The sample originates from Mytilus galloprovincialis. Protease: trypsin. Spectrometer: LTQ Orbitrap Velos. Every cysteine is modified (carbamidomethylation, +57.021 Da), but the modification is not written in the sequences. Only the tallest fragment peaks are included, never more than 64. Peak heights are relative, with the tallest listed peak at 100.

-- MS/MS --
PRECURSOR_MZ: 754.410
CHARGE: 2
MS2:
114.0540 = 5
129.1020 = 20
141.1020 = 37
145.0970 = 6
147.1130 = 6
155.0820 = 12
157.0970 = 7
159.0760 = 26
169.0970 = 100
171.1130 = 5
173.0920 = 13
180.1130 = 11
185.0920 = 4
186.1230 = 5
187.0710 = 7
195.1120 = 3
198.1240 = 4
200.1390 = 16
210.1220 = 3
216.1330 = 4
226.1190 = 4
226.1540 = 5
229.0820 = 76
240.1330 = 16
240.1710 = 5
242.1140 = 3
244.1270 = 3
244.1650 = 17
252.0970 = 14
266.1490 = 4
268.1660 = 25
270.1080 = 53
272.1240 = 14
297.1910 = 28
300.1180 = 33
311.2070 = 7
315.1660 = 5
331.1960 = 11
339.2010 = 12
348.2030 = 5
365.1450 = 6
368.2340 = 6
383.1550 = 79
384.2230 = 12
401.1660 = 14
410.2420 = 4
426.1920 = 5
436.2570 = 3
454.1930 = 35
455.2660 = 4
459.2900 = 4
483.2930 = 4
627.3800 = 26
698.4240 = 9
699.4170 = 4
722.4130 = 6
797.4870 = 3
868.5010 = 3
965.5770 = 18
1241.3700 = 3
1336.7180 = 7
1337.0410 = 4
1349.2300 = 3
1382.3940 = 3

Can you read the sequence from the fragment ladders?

The 2+ precursor ion, m/z 754.410, has neutral mass 1506.805 Da.

y series from the C-terminal end, starting value H2O + H+ (19.018):
y1 147.1130: +128.0952 = K
y2 244.1650: +97.0520 = P
y3 331.1960: +87.0310 = S
y4 459.2900: +128.0940 = K
y6 627.3800: +168.0900 = possibly A + P (order not shown)
y7 698.4240: +71.0440 = A
y8 797.4870: +99.0630 = V
y10 965.5770: +168.0900 = possibly A + P (order not shown)
Last y ion to whole peptide (MH+): 542.24 = an unassigned stretch

b ions: N-terminus first, starting mass one proton (1.007):
b1 114.0540: +113.0467 = A with the terminal +42.01
b2 229.0820: +115.0280 = D
b3 300.1180: +71.0360 = A
b4 401.1660: +101.0480 = T

Across the two ladders, b 401.1660 to the complement of y 965.5770: 142.08 = a mass that would fit A + A

From these steps alone: [+42.0106]-ADAT[142.08][168.0900]VA[168.0900]KSPK.

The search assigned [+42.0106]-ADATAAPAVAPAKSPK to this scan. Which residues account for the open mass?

AA accounts for the 142.08 gap (calc. 142.074).
PA accounts for the 168.0900 gap (calc. 168.090).
PA accounts for the 168.0900 gap (calc. 168.090).
Calculated mass 1506.804 Da; observed 1506.805 Da.

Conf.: very strong, 99%
Annotation:
147.1130 y1+ +K
244.1650 y2+ +P
331.1960 y3+ +S
459.2900 y4+ +K
627.3800 y6+ +PA
698.4240 y7+ +A
797.4870 y8+ +V
965.5770 y10+ +PA
483.2930 y10++
114.0540 b1+ +[+42.0106]-A
229.0820 b2+ +D
300.1180 b3+ +A
401.1660 b4+ +T
129.1020 y1-H2O+
226.1540 y2-H2O+
383.1550 b4-H2O+
454.1930 b5-H2O+
272.1240 a3+
226.1190 ATA-H2O internal
240.1330 AAP internal
244.1270 ATA internal
268.1660 PAV internal
297.1910 PAK internal
315.1660 ATAA internal
339.2010 APAV internal
384.2230 PAKS internal
436.2570 PAVAP internal